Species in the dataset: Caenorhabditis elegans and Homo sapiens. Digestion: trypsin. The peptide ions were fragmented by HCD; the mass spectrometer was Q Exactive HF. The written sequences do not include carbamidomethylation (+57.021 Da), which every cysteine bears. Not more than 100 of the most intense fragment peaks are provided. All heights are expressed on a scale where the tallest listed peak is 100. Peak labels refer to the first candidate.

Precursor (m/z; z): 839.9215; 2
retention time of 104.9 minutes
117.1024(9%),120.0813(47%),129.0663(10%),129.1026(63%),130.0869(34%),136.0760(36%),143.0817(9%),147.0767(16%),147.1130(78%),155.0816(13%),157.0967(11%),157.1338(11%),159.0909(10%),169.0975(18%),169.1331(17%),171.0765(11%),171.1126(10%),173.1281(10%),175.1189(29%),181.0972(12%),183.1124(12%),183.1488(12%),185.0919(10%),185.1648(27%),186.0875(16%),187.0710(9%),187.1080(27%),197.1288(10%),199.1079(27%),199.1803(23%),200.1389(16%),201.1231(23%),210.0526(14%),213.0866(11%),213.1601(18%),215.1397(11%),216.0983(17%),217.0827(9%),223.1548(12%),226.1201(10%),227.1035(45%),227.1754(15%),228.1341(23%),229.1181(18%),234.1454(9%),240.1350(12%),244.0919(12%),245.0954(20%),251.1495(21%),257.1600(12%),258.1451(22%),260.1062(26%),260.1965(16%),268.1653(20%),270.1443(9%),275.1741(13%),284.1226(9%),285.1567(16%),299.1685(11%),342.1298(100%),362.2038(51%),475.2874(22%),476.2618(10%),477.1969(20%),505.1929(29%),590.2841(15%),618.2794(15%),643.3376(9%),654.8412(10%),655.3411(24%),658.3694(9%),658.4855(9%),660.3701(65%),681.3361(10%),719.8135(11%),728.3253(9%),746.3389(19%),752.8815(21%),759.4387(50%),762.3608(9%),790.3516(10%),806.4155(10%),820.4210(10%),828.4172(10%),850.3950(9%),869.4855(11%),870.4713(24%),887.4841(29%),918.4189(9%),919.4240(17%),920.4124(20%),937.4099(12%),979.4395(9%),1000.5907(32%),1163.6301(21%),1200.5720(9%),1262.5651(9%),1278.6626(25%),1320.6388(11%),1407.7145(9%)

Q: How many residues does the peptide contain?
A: 15 residues.

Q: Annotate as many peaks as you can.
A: 147.1130 (y1 +K) | 275.1741 (y2 +Q) | 362.2038 (y3 +S) | 475.2874 (y4 +I) | 660.3701 (y6 +GQ) | 759.4387 (y7 +V) | 887.4841 (y8 +Q) | 1000.5907 (y9 +L) | 1163.6301 (y10 +Y) | 1278.6626 (y11 +D) | 1407.7145 (y12 +E) | 752.8815 (y13 2+ +P) | 920.4124 (b8) | 129.1026 (y1-H2O) | 130.0869 (y1-NH3) | 257.1600 (y2-H2O) | 258.1451 (y2-NH3) | 643.3376 (y6-NH3) | 869.4855 (y8-H2O) | 870.4713 (y8-NH3) | 147.0767 (a2) | 285.1567 (internal-QVG) | 342.1298 (internal-PED) | 505.1929 (internal-PEDY) | 618.2794 (internal-PEDYL) | 746.3389 (internal-PEDYLQ) | 136.0760 (Imm-Y)

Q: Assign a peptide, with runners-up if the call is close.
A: SSPEDYLQVGQISQK (prob. 99%)

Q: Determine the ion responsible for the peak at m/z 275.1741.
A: The signal at m/z 275.1741 corresponds to y2, namely the last 2 residues (QK), charge 1+.

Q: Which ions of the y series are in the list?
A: y1, y2, y3, y4, y6, y7, y8, y9, y10, y11, y12 and y13.

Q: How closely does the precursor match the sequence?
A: The error is +4.4 ppm relative to the theoretical m/z of 839.9178.

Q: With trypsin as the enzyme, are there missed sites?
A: It has none.